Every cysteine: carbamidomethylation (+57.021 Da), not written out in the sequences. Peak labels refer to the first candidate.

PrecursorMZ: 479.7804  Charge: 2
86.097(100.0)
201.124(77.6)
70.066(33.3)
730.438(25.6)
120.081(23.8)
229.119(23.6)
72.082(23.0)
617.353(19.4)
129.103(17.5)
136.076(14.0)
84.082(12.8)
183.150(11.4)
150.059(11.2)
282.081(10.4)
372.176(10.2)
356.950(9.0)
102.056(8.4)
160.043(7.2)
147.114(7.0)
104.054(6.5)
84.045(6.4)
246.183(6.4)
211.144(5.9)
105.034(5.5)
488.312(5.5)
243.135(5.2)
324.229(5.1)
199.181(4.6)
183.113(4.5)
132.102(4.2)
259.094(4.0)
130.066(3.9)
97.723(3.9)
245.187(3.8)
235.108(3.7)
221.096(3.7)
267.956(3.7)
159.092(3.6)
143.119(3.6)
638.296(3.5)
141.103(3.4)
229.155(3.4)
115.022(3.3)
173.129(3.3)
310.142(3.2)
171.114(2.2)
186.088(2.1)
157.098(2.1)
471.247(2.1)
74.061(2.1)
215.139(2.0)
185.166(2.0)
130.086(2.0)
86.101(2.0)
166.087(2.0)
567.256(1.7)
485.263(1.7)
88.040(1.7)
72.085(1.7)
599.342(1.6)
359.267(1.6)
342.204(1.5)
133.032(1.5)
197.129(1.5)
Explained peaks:
- y1 +K, 147.114
- y2 +V, 246.183
- y3 +I, 359.267
- y4 +E, 488.312
- y5 +E, 617.353
- y6 +I, 730.438
- b2 +DL, 229.119
- b3 +I, 342.204
- b4 +E, 471.247
- y1-18, 129.103
- y1-17, 130.086
- y2-17, 229.155
- y5-18, 599.342
- a1, 88.040
- a2, 201.124
- int. IE-28, 215.139
- int. IE, 243.135
- int. EE, 259.094
- int. IEE, 372.176
- int. LIEE, 485.263
- imm. V, 72.082
- imm. E-18, 84.045
- imm. K-17, 84.082
- imm. L/I, 86.097
- imm. E, 102.056
Peptide candidates:
  DLIEEIVK, confident, 99%
Modifications: none; Chemical formula: C43H75N9O15; Calculated monoisotopic mass: 957.5383 Da; Explained intensity: 62%; Bond coverage: 6 of 7; Precursor neutral mass: 957.546 Da; Order not shown by the fragments: D1-L2

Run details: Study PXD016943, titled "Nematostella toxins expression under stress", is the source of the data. Organism(s): Nematostella vectensis. Three female polyps per tube frozen in liquid nitrogen, lysed in 8 M urea/400 mM ammonium bicarbonate, centrifuged, BCA assay; 10 µg protein analysed by LC-MS/MS on Q Exactive Plus, label-free quantification, technical triplicates. For digestion, trypsin was used. Fragmentation = HCD.